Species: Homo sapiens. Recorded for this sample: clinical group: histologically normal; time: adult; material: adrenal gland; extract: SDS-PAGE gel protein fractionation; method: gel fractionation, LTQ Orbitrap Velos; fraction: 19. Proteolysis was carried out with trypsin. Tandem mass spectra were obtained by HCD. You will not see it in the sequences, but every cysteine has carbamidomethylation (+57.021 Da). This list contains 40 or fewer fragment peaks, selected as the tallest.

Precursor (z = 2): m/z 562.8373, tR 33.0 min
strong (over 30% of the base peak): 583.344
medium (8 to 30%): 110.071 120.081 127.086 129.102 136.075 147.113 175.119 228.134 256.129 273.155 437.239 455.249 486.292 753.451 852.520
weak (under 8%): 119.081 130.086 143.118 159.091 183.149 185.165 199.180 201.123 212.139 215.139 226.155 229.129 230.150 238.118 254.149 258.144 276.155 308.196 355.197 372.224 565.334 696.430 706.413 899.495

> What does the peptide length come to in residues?
Residues: 10.

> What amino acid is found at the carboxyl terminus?
The residue is lysine (K).

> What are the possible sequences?
#1 [+43.0058]-TKVGLPPLEK: 99%

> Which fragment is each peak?
147.113 y(1); 276.155 y(2); 486.292 y(4); 583.344 y(5); 696.430 y(6); 753.451 y(7); 852.520 y(8); 273.155 b(2); 372.224 b(3); 129.102 y(1)-H2O; 130.086 y(1)-NH3; 258.144 y(2)-H2O; 565.334 y(5)-H2O; 256.129 b(2)-NH3; 355.197 b(3)-NH3; 308.196 LPP internal; 437.239 PPLE internal